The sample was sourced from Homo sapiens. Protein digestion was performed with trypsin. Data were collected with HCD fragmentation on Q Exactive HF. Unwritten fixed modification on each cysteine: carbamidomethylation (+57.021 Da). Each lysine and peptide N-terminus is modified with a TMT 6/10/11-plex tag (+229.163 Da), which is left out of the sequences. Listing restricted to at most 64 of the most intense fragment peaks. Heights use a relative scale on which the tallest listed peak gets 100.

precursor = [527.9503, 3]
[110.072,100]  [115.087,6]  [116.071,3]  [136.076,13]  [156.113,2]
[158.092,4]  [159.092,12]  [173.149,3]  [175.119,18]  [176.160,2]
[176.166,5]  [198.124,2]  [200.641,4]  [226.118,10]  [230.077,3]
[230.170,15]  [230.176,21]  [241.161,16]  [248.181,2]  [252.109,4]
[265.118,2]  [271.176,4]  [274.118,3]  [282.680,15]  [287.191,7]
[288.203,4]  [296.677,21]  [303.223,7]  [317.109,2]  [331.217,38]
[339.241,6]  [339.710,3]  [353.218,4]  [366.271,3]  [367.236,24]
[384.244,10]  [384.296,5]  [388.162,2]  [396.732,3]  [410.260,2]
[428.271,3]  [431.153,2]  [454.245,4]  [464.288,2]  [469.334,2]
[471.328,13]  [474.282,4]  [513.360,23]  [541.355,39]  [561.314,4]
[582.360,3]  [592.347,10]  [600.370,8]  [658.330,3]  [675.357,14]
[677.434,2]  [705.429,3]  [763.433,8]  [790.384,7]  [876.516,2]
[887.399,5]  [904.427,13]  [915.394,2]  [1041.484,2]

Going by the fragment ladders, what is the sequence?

Precursor (3+) at m/z 527.9503: neutral mass 1580.829 Da.

For the y series, read from the C-terminus and start from water plus a proton (19.018):
y1 175.119: +156.101 = R
y2 288.203: +113.084 = L/I
y3 474.282: +186.079 = W
y4 561.314: +87.032 = S
y5 675.357: +114.043 = N
y6 790.384: +115.027 = D
y7 904.427: +114.043 = N
y8 1041.484: +137.057 = H
From the last y ion up to MH+: 540.35 = a stretch of undetermined residues

b ions read from the N-terminal end; the starting point is a proton (1.007):
b1 331.217: +330.210 = T with the terminal +229.16
b2 428.271: +97.054 = P
b3 541.355: +113.084 = L/I

matched_peptide = TPLHNDNSWIR; calculated_mass = 1580.826 Da. The steps do not tell L from I, so the letters chosen there are not shown by the ladders.

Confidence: very high
Annotated peaks: {"175.119": "y1", "288.203": "y2", "474.282": "y3", "561.314": "y4", "675.357": "y5", "790.384": "y6", "904.427": "y7", "1041.484": "y8", "331.217": "b1", "428.271": "b2", "541.355": "b3", "339.710": "b4^2", "396.732": "b5^2", "454.245": "b6^2", "158.092": "y1-NH3", "271.176": "y2-NH3", "658.330": "y5-NH3", "887.399": "y7-NH3", "410.260": "b2-H2O", "303.223": "a1", "513.360": "a3", "230.077": "int. ND", "252.109": "int. HN", "274.118": "int. SW", "317.109": "int. DNS", "388.162": "int. NSW", "431.153": "int. NDNS", "110.072": "immonium H", "159.092": "immonium W", "230.170": "intact tag"}